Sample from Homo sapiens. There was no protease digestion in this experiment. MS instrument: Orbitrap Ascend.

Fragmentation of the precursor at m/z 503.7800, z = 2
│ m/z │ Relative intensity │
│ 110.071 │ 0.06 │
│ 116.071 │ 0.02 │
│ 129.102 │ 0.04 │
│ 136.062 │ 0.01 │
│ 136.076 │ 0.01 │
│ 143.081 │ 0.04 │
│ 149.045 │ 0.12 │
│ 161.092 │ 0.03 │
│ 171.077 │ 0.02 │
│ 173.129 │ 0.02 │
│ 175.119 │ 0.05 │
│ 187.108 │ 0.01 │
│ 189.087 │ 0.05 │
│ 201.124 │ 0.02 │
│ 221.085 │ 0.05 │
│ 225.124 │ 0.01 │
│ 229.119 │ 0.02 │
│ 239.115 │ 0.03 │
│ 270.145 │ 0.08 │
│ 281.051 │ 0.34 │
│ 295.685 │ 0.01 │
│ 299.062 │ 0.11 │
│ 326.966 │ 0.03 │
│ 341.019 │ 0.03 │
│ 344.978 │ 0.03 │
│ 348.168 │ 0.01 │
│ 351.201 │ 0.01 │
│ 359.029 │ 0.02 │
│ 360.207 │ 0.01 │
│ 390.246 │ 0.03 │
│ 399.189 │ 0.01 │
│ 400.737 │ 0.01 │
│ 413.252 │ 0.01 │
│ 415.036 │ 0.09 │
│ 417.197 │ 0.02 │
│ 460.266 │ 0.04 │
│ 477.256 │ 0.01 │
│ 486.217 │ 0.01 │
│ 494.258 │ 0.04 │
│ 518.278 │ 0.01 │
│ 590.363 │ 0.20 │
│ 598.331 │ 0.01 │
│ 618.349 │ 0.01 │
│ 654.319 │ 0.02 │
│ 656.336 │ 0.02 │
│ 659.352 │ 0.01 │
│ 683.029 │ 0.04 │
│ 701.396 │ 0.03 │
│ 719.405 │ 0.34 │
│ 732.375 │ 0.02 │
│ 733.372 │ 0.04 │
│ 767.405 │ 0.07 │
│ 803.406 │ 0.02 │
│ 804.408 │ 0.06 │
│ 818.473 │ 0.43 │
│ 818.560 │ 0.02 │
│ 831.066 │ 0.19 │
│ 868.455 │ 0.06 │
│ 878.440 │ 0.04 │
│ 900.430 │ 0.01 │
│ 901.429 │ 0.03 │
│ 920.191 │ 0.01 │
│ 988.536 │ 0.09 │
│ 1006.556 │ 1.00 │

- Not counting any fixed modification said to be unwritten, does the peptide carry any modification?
  No reportable modification.

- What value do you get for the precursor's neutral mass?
  Subtract 1.00728 from the m/z and multiply the result by 2: 1005.545 Da.

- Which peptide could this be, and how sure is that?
  STVESLSKR
Probability correct: 0.99

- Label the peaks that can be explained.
  161.092 a2 | 171.077 b2-18 | 175.119 y1 | 189.087 b2 | 270.145 b3-18 | 295.685 y5^2 | 351.201 y6-18^2 | 360.207 y6^2 | 390.246 y3 | 399.189 b4-18 | 400.737 y7-18^2 | 417.197 b4 | 460.266 y8^2 | 486.217 b5-18 | 590.363 y5 | 701.396 y6-18 | 719.405 y6 | 818.473 y7 | 1006.556 precursor

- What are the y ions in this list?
  y1, y3, y5, y6, y7 and y8.

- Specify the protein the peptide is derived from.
  Glycerol kinase 3 (GK3, Q14409), residues 121 to 129; the same sequence is also encoded elsewhere (other genes: 1).

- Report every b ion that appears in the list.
  b2 and b4.